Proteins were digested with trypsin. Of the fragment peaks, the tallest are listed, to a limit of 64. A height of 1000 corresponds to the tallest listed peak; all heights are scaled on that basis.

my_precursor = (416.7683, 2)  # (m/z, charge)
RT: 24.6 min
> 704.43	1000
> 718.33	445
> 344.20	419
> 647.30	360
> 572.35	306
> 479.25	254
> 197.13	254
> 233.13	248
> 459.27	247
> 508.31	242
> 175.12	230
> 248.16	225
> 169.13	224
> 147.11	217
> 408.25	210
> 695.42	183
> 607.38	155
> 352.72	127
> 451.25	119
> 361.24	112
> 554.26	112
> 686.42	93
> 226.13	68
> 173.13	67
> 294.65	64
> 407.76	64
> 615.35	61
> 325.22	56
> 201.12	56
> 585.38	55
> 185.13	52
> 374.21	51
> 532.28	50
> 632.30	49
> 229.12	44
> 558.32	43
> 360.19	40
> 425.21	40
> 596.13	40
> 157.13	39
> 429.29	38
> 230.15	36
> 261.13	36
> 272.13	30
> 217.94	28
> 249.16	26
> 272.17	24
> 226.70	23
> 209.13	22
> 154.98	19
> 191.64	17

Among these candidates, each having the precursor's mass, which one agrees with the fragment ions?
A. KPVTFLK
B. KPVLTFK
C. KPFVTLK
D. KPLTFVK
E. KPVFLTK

Option E.

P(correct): 99%
Marked peaks:
  147.11 y1+
  209.13 b2-NH3+
  230.15 y2-H2O+
  248.16 y2+
  325.22 b3+
  344.20 int. PVF
  352.72 y6++
  361.24 y3+
  407.76 prec-H2O++
  408.25 prec-NH3++
  508.31 y4+
  558.32 int. PVFLT
  585.38 b5+
  607.38 y5+
  686.42 b6+
  704.43 y6+